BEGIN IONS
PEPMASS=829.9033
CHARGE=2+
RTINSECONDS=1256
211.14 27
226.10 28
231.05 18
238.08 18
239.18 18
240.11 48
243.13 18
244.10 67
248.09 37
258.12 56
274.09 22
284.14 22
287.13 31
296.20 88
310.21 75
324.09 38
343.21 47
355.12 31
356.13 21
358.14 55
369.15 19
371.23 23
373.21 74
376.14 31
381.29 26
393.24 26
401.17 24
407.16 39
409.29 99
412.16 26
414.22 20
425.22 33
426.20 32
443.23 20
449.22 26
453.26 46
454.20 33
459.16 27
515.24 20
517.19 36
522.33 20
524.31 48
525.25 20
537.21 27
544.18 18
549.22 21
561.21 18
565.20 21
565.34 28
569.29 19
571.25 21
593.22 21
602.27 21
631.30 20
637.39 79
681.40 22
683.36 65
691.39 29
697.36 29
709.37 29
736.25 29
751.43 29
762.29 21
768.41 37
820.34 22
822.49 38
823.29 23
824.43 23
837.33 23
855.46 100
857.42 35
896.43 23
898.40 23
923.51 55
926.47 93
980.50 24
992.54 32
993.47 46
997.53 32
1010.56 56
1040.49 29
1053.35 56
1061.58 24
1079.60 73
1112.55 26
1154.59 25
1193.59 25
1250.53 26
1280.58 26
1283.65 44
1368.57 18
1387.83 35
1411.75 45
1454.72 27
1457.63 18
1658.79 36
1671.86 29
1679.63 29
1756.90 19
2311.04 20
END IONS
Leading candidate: KGENAQVQLSVEQDN (good)
Molecular formula: C67H111N21O28 | Calculated mass: 1657.7907 Da | Explained intensity: 13% | Backbone bonds with an ion: 4 of 14 | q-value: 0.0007 | Source protein: Protocadherin-1 (PCDH1, Q08174) | Taxon: Homo sapiens | Neutral mass: 1657.792 Da | Order taken from the database: K1-Q8, L9-V11, D14-N15
Marked peaks:
| m/z | ion |
|---|---|
| 248.09 | y2 |
| 376.14 | y3 |
| 855.46 | b8 |
| 1154.59 | b11 |
| 1283.65 | b12 |
| 1411.75 | b13 |
| 358.14 | y3-H2O |
| 709.37 | b7-H2O |
| 569.29 | b11-NH3^2 |
| 697.36 | b13-H2O^2 |
| 1658.79 | prec |

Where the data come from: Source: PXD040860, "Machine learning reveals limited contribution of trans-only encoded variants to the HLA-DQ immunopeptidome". Species sampled: Homo sapiens. Experimental condition: run type: fraction series; strain: IHW09031; material: HLA-homozygous B lymphoblastoid cells; medium: RPMI with 15% fetal bovine serum and sodium pyruvate; extract: HLA-DQ-bound peptides (SPVL3 antibody affinity eluate); fraction: RP-HPLC fraction 19. The peptides went into the measurement without being digested by a protease. Recorded on TripleTOF 5600.